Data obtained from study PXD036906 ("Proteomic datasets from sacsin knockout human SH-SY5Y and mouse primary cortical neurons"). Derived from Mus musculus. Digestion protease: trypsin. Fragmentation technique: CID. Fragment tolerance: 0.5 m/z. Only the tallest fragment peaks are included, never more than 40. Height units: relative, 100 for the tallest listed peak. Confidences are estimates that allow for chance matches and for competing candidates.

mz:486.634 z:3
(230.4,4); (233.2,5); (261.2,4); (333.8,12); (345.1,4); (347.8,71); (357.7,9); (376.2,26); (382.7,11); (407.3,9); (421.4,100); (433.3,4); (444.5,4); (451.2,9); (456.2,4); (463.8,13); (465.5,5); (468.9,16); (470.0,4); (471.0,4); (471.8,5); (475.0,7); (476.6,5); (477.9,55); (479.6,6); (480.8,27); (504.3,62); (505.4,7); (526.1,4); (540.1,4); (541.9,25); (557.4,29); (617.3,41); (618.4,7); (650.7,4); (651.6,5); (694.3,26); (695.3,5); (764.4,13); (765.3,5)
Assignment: (+229.16)-DVLHFLQK(+229.16) - very strong, 99%
PTMs: a TMT 6/10/11-plex tag on the N-terminus and a TMT 6/10/11-plex tag on K8
Molecular formula: C63[13C]8H114N14[15N]2O16
Explained intensity: 82%
Protein match: tRNA (32-2'-O)-methyltransferase regulator THADA (Thada, A8C756)
Residues: 161-168
Taxon: Mus musculus
Precursor neutral mass: 1456.880 Da
Peak annotations:
* 421.4 = b5++
* 347.8 = b4++
* 504.3 = y2
* 477.9 = b6++
* 617.3 = y3
* 557.4 = y7++ or b3
* 480.8 = prec-H2O+++
* 694.3 = b4
* 376.2 = y1
* 541.9 = b7++
* 468.9 = b6-H2O++
* 764.4 = y4
* 382.7 = y4++
* 451.2 = y5++
* 618.4 = y3 iso1
* 505.4 = y2 iso1
* 695.3 = b4 iso1
* 765.3 = y4 iso1
* 345.1 = b1